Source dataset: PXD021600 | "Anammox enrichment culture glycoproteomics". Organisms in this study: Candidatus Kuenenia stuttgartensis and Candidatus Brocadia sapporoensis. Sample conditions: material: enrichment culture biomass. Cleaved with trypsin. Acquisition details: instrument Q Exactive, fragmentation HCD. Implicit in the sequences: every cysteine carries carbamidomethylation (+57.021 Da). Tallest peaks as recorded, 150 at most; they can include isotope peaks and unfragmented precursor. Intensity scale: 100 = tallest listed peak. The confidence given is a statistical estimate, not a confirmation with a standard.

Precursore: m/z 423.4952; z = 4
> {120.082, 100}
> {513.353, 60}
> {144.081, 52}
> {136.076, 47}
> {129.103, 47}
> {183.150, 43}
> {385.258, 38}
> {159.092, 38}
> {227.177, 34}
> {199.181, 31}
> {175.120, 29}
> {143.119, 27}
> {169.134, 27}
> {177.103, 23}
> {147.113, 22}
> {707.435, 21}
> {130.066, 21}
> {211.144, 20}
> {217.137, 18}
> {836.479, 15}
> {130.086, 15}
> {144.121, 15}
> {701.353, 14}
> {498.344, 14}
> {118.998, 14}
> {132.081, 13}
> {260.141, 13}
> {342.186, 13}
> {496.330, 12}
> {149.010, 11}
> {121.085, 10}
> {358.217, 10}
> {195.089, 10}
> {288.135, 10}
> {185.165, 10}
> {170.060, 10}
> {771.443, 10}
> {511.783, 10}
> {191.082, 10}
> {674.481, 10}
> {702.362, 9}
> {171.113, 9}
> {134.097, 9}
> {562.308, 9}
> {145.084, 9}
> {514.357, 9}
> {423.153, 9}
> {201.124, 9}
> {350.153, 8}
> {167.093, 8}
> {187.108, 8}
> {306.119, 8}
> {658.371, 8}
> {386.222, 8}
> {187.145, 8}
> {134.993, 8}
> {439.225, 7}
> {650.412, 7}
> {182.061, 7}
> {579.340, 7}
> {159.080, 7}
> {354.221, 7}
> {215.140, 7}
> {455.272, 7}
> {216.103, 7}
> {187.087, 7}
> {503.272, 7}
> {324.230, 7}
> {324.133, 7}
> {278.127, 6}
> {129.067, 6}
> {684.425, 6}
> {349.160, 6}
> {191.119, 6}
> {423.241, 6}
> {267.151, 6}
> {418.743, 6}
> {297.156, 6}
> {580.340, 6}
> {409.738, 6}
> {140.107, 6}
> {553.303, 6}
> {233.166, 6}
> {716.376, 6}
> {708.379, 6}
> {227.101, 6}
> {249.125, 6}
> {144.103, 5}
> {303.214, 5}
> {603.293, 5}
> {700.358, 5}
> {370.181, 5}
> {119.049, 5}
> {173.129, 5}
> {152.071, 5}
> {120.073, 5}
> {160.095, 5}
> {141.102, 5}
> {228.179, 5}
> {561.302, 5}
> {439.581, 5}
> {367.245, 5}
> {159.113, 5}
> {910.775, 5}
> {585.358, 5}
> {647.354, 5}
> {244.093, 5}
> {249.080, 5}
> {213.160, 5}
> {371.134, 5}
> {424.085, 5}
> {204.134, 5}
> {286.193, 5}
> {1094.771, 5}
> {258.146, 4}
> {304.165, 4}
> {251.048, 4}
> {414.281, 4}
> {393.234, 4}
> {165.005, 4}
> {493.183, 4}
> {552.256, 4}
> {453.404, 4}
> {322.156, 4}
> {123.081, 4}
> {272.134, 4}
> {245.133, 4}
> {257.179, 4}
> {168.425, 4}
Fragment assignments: y(4) 513.353, y(1)-H2O 129.103, W immonium 159.092, b(2) 227.177, a(2) 199.181, y(1) 147.113, y(6) 707.435, y(7) 836.479, y(1)-NH3 130.086, internal-LMP 342.186, y(4)-NH3 496.330, b(3) 358.217, y(8)^2 511.783, y(9)^2 562.308, y(4) M+1 514.357, internal-EGH-H2O 306.119, y(11)-H2O^2 658.371, y(5) 650.412, y(6)^2 354.221, b(4) 455.272, y(8)-NH3^2 503.272, internal-EGH 324.133, y(7)^2 418.743, y(7)-H2O^2 409.738, y(9)-H2O^2 553.303, y(2) 303.214, W immonium M+1 160.095, b(2) M+1 228.179, internal-PLR 367.245, y(2)-NH3 286.193, y(4)^2 257.179
Top candidate: ILMPLTWEGHPLRK
Estimated confidence: 99%
Molecular formula: C79H127N21O18S | Calculated mass: 1689.9389 Da | Mass error: +7.6 ppm | Bond coverage: 11 of 13 | Order taken from the database: P11-L12